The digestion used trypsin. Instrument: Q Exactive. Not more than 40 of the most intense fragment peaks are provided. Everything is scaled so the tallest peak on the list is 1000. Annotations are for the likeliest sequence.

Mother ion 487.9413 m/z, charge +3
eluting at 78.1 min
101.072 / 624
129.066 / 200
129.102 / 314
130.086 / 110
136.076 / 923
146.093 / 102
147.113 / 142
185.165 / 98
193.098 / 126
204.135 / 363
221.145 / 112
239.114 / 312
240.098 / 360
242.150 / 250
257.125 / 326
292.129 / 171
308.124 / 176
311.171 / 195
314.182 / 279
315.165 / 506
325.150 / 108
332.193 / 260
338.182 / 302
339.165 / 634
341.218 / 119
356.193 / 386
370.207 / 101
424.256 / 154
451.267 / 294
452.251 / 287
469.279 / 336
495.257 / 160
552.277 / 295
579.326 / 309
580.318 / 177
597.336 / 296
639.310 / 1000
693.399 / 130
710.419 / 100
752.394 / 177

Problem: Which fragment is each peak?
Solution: 639.310 (y6), 136.076 (immonium Y), 339.165 (b3-NH3), 101.072 (a1), 315.165 (y3-NH3), 356.193 (b3), 204.135 (y2), 240.098 (b2-NH3), 469.279 (b4), 257.125 (b2), 129.102 (y1-H2O), 239.114 (b2-H2O), 579.326 (b5-H2O), 338.182 (b3-H2O), 597.336 (b5), 552.277 (y5), 451.267 (b4-H2O), 452.251 (b4-NH3), 314.182 (y3-H2O), 332.193 (y3), 242.150 (int. IQ), 752.394 (y7), 308.124 (int. SGY), 292.129 (int. YQ), 495.257 (y4), 147.113 (y1), 693.399 (b6-NH3), 341.218 (int. QVI), 130.086 (y1-NH3), 710.419 (b6)

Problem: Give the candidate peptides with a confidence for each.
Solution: QQVIQLLSGYQGK, probability 0.99